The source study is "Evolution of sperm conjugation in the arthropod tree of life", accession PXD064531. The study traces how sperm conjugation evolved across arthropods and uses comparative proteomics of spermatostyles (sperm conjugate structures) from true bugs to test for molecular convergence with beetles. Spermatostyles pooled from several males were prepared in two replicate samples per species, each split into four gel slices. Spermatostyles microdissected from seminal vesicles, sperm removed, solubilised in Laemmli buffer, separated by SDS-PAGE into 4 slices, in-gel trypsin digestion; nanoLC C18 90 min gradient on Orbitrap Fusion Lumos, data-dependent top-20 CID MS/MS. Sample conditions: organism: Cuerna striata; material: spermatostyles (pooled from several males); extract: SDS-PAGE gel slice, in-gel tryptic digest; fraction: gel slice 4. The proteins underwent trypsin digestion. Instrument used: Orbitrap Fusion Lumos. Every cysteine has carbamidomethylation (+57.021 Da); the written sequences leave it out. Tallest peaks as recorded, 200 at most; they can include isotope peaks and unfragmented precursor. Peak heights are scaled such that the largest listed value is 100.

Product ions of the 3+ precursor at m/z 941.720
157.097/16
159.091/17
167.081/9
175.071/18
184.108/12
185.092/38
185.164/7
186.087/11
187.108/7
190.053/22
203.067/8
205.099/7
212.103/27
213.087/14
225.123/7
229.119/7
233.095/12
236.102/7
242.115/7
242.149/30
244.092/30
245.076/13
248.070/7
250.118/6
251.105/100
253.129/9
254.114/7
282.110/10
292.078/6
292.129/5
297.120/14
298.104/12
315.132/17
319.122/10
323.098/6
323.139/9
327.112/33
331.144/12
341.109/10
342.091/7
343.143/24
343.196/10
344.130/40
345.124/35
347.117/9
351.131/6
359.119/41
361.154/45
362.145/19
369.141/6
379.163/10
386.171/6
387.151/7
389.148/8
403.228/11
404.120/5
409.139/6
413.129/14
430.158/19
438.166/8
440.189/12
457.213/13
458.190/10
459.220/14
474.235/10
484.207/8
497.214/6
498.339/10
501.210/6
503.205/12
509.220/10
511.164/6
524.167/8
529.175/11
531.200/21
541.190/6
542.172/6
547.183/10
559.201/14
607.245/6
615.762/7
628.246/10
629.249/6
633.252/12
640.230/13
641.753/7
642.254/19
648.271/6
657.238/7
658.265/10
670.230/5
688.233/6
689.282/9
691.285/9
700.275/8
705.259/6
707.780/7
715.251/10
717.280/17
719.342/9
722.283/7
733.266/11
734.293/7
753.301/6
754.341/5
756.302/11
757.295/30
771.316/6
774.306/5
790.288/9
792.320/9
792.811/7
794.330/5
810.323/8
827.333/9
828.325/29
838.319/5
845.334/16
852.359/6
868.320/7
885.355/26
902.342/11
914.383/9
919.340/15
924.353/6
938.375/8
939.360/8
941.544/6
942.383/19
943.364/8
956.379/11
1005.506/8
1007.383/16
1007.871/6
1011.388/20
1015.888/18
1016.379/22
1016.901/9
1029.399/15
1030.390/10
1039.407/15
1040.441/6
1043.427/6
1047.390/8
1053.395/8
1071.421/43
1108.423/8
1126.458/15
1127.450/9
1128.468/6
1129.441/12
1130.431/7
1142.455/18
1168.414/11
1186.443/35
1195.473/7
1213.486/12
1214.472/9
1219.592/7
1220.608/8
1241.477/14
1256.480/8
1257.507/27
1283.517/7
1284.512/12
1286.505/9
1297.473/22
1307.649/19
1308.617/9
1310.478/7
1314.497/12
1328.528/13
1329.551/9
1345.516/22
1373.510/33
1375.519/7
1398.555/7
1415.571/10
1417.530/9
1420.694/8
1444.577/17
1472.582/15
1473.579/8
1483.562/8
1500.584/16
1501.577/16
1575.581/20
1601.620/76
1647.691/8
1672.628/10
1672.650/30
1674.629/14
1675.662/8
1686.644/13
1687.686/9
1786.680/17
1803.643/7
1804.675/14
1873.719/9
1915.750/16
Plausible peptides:
#1 DSPSCWWQGHSSCVEANEDVLQTM (prob. 90%)
Theoretical neutral mass: 2822.1371 Da
Backbone bonds with an ion: 14 of 23
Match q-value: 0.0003
Protein: Uncharacterized protein (g.10004, A0A1B6F503)
Precursor neutral mass: 2822.138 Da
Fragment matches:
  251.105 y2
  379.163 y3
  203.067 b2
  387.151 b4
  547.183 b5
  733.266 b6
  919.340 b7
  1047.390 b8
  1241.477 b10
  1328.528 b11
  1415.571 b12
  1575.581 b13
  1674.629 b14
  902.342 b15 2+
  233.095 y2-H2O
  361.154 y3-H2O
  362.145 y3-NH3
  474.235 y4-H2O
  282.110 b3-H2O
  369.141 b4-H2O
  529.175 b5-H2O
  715.251 b6-H2O
  1029.399 b8-H2O
  1310.478 b11-H2O
  1786.680 b15-NH3
  1108.423 b19-NH3 2+
  1214.472 b21-NH3 2+
  175.071 a2
  1213.486 a10
  297.120 int EAN-H2O
  315.132 int EAN
  327.112 int PSC-H2O
  341.109 int NED-H2O
  343.196 int LQT
  345.124 int PSC
  359.119 int NED
  389.148 int CVE
  430.158 int ANED
  458.190 int NEDV
  531.200 int PSCW
  717.280 int PSCWW
  845.334 int PSCWWQ
  159.091 W immonium